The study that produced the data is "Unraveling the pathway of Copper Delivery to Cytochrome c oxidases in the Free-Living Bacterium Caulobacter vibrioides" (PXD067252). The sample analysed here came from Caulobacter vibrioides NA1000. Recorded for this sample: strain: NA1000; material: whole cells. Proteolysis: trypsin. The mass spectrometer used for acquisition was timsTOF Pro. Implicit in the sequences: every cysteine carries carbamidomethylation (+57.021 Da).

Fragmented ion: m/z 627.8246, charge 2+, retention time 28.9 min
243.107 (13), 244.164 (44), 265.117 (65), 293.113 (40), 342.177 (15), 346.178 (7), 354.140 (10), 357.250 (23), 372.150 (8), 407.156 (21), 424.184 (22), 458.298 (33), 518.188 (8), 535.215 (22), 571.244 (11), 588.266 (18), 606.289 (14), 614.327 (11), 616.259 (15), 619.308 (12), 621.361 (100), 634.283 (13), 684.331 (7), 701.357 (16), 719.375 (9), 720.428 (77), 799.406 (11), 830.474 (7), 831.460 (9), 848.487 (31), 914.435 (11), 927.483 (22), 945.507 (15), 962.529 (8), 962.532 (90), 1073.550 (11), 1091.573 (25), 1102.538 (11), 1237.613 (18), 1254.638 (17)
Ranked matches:
* YENQVYTLPK: 0.99
Explained intensity: 77%
Bond coverage: 8 of 9
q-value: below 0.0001
From protein: Adenosylhomocysteinase (ahcY, Q9ABH0)
Position in protein: 410-419
Species: Caulobacter vibrioides
Order taken from the database: P9-K10
Interpreted peaks: 243.107 = NQ internal; 244.164 = y2; 265.117 = a2; 293.113 = b2; 342.177 = NQV internal; 354.140 = ENQ-H2O internal; 357.250 = y3; 372.150 = ENQ internal; 407.156 = b3; 458.298 = y4; 518.188 = b4-NH3; 535.215 = b4; 606.289 = a5; 619.308 = p-NH3++; 621.361 = y5; 634.283 = b5; 720.428 = y6; 830.474 = y7-H2O; 831.460 = y7-NH3; 848.487 = y7; 945.507 = y8-NH3; 962.532 = y8; 1091.573 = y9; 1254.638 = p